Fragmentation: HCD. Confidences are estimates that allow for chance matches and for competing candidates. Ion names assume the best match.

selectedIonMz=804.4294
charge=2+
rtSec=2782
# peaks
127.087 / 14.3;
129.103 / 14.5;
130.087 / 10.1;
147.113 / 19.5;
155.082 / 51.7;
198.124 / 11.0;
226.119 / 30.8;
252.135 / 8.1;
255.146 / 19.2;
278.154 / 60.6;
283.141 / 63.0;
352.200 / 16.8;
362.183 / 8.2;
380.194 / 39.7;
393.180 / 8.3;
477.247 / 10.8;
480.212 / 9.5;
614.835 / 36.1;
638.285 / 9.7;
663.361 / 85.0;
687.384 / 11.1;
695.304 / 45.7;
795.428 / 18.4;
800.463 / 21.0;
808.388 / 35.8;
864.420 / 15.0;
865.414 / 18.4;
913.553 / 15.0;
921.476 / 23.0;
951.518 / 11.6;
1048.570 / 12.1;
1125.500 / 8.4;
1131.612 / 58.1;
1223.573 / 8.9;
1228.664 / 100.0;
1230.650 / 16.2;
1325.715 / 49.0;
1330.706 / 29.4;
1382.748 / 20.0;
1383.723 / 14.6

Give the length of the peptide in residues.
Residue count: 17.

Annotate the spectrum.
- y1 +K, 147.113
- y2 +M, 278.154
- y3 +D, 393.180
- y4 +S, 480.212
- y6 +SA, 638.285
- y7 +G, 695.304
- y8 +L, 808.388
- y9 +L, 921.476
- y11 +PL, 1131.612
- y12 +P, 1228.664
- y12++, 614.835
- y13 +P, 1325.715
- y13++, 663.361
- y14 +G, 1382.748
- b2 +PG, 155.082
- b3 +A, 226.119
- b4 +G, 283.141
- b5 +P, 380.194
- b6 +P, 477.247
- b8 +PL, 687.384
- b9 +L, 800.463
- b10 +L, 913.553
- b15, 1330.706
- y1-H2O, 129.103
- y1-NH3, 130.087
- b5-H2O, 362.183
- a2, 127.087
- a3, 198.124
- a4, 255.146
- a5, 352.200
- p-H2O++, 795.428
- internal GPP, 252.135

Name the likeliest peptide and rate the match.
PGAGPPPLLLGSASDMK (almost certain)

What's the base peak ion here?
The peak at m/z 1228.664 is y12: the last 12 residues (PPLLLGSASDMK), charge 1+.